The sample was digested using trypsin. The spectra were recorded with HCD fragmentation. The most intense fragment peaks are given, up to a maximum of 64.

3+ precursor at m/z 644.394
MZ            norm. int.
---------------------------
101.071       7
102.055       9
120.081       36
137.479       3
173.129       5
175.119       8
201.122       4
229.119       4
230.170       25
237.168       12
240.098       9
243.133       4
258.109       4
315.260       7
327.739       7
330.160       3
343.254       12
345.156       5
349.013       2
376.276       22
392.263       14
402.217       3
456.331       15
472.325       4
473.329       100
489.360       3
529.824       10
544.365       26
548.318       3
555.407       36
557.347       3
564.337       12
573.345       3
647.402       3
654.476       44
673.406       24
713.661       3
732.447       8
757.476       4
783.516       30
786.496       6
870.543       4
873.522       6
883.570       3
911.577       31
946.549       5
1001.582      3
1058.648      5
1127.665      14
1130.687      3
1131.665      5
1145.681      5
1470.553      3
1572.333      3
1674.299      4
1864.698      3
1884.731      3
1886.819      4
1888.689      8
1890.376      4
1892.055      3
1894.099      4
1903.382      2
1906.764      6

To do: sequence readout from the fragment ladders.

The neutral mass calculated from the precursor m/z 644.394 and charge 3+ is 1930.160 Da.

From a start of water plus a proton (19.018), the y ions read from the C-terminal end:
y1 376.276: +357.258 = K(+229.16)
y2 473.329: +97.053 = P
y3 544.365: +71.036 = A
y4 673.406: +129.041 = E
y5 786.496: +113.090 = L/I
y6 873.522: +87.026 = S
MH+ exceeds the last y ion by 1057.65, corresponding to an unread stretch

b series, reading in from the N-terminus, initial value a proton (1.007):
b1 343.254: +342.247 = L/I with the terminal +229.16
b3 555.407: +212.153 = a gap that could be L/I + V
b4 654.476: +99.069 = V
b5 783.516: +129.040 = E
b6 911.577: +128.061 = Q
b7 1058.648: +147.071 = F
b8 1145.681: +87.033 = S

Reading, N- to C-terminus: [+229.1629]-L<gap 212.153>VEQFSLEAPK[+229.1629] (unresolved stretches are given as masses). L = Leu or Ile.

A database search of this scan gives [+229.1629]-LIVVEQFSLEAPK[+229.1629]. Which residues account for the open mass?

IV accounts for the 212.153 gap (calc. 212.152).
Its calculated mass is 1930.154 Da, and the precursor gives 1930.160.

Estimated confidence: confident
Ions assigned: {"101.07": "imm(Q)", "102.06": "imm(E)", "120.08": "imm(F)", "173.13": "int(SL-CO)", "201.12": "int(SL)", "229.12": "int(VE)", "230.17": "intact tag", "237.17": "y2++", "240.10": "int(EQ-H2O)", "243.13": "int(LE)", "258.11": "int(EQ)", "315.26": "a1+", "343.25": "b1+", "376.28": "y1+", "473.33": "y2+", "544.37": "y3+", "555.41": "b3+", "654.48": "b4+", "673.41": "y4+", "783.52": "b5+", "786.50": "y5+", "873.52": "y6+", "911.58": "b6+", "1058.65": "b7+", "1127.67": "b8-H2O+", "1145.68": "b8+"}